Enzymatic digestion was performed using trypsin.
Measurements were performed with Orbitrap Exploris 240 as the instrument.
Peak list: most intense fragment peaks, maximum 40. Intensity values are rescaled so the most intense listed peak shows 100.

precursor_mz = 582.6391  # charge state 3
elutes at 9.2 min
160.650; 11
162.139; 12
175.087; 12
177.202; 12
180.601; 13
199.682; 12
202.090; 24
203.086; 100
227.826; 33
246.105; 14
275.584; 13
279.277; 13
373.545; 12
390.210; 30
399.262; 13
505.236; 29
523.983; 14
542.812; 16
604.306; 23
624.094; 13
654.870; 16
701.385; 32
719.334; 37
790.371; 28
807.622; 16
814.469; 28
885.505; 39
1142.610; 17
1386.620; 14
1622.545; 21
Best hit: KALTETGIAAADVDGTGR - 0.90
Modifications: none
Elemental formula: C72H124N22O28
Share of listed intensity explained: 39%
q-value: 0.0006
Order not shown by the fragments: K1-G7, G15-R18
Peaks accounted for: 390.210 = y4+, 505.236 = y5+, 604.306 = y6+, 701.385 = b7+, 719.334 = y7+, 790.371 = y8+, 814.469 = b8+, 885.505 = b9+, 1142.610 = b12+